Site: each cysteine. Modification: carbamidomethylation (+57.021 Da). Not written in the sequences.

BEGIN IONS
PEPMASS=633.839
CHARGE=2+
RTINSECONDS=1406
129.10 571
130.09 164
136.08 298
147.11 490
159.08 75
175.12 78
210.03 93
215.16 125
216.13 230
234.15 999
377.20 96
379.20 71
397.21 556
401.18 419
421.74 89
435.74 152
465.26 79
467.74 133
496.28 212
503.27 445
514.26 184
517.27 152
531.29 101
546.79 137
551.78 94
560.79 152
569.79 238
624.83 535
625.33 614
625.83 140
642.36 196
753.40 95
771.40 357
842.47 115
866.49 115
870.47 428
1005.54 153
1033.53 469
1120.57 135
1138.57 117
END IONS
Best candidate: REDIKEVYSK - 0.99
Modifications: none | Molecular formula: C55H91N15O19 | Calculated mass: 1265.6616 Da | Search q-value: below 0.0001 | From protein: 60S ribosomal protein L36 (Esi_0200_0017, D7FQH6) | Protein's organism: Ectocarpus siliculosus | Order not shown by the fragments: R1-D3
Fragment ions: 147.11 y1, 234.15 y2, 397.21 y3, 496.28 y4, 866.49 y7, 401.18 b3, 514.26 b4, 642.36 b5, 771.40 b6, 870.47 b7, 435.74 b7 2+, 1033.53 b8, 517.27 b8 2+, 1120.57 b9, 560.79 b9 2+, 129.10 y1-H2O, 130.09 y1-NH3, 216.13 y2-H2O, 379.20 y3-H2O, 546.79 y9-H2O 2+, 753.40 b6-H2O, 377.20 b6-H2O 2+, 551.78 b9-H2O 2+, 842.47 a7, 1005.54 a8, 624.83 prec-H2O 2+, 136.08 Y immonium, 625.33 prec-H2O 2+ isotope

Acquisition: Taxonomy: Ectocarpus siliculosus. Sample conditions: strain: Ec32; material: histones from isolated nuclei; extract: acid-extracted histones, SDS-PAGE gel band, protease digest. Digest: trypsin. Run on Q Exactive HF-X, fragmented with HCD.